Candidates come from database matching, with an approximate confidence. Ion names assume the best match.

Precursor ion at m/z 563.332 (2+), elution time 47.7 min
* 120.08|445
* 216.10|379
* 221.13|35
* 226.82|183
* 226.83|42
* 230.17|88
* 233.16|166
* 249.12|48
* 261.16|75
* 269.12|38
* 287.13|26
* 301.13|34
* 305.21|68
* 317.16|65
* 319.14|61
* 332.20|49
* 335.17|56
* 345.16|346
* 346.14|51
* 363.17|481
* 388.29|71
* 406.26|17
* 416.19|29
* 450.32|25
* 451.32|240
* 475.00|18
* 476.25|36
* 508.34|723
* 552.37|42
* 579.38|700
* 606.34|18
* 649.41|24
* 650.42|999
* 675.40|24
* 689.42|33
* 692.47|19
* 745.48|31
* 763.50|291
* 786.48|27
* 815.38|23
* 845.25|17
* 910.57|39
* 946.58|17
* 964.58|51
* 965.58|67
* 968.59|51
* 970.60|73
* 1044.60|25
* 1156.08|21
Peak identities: 451.32 = y1, 508.34 = y2, 579.38 = y3, 650.42 = y4, 763.50 = y5, 910.57 = y6, 216.10 = b2, 363.17 = b3, 476.25 = b4, 345.16 = b3-H2O, 346.14 = b3-NH3, 335.17 = a3, 221.13 = int TF-CO, 233.16 = int FI-CO, 249.12 = int TF, 261.16 = int FI, 332.20 = int FIA, 120.08 = immonium F, 305.21 = intact tag
Peptide candidates: {"NTFIAAGK(+304.21)": "very strong, 99%"}
Chemical formula: C45[13C]7H85N11[15N]2O14
Calculated mass: 1124.6514 Da
Matched intensity: 81%
Bonds covered: 6 of 7
Protein: Putative Zn-dependent protease (tldD, Q6MPA1)
Location: 347-354
Protein's organism: Bdellovibrio bacteriovorus

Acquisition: The digesting enzyme was trypsin. Instrument: Orbitrap Fusion Lumos.